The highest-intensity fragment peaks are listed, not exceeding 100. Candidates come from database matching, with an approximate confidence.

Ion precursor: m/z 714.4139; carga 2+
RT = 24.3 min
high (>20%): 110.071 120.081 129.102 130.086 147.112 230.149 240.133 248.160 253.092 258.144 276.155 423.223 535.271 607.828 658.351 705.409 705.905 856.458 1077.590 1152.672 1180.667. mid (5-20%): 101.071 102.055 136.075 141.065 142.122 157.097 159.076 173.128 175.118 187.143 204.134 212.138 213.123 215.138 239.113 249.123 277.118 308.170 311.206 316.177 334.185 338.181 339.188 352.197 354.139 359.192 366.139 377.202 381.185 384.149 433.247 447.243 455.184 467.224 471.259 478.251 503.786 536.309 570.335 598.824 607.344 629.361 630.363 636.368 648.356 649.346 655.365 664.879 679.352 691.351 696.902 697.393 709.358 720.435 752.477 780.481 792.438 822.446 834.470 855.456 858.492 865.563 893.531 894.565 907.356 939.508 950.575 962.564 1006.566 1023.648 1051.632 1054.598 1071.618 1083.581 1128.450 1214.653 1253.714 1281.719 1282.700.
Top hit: VGTVGRPLIGTETK [near certain]
PTMs: none | Monoisotopic mass: 1426.8144 Da | Bond coverage: 11 of 13 | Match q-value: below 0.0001 | From protein: Long-chain acyl-CoA synthetase 4 (U5TS58) | Residues: 434-447 | Organism: Phaeodactylum tricornutum | Neutral mass: 1426.813 Da | Residues the ladder does not order: G5-R6, P7-L8
Fragment annotation:
y1 147.112
a2 129.102
y2 248.160
b3 258.144
y1-NH3 130.086
b12 1180.667
precursor-NH3++ 705.905
b3-H2O 240.133
y11-H2O 1152.672
precursor-H2O++ 705.409
y5 535.271
a3 230.149
y10++ 536.309
b6 570.335
immonium E 102.055
y8 858.492
y3-H2O 359.192
y13++ 664.879
b2 157.097
y10 1071.618
b13 1281.719
b10 950.575
b11 1051.632
y12-H2O 1253.714
int. GT 159.076
int. GT-H2O 141.065
y12++ 636.368
y3 377.202
y6 648.356
y4 478.251
Looks chimeric with: LTHDKNIALFEK, charge 2, m/z 714.90; its peaks: b2 215.138, y2 276.155, b3 352.197, y3 423.223, b4 467.224, y5 607.344, b6 709.358, b7 822.446, y7 834.470, y8 962.564, b9 1006.566, y9 1077.590, y10 1214.653

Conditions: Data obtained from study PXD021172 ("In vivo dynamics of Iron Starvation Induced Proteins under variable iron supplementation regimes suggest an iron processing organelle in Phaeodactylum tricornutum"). This sample is of Phaeodactylum tricornutum origin. Proteins were proteolysed with trypsin. The data come from Q Exactive Plus.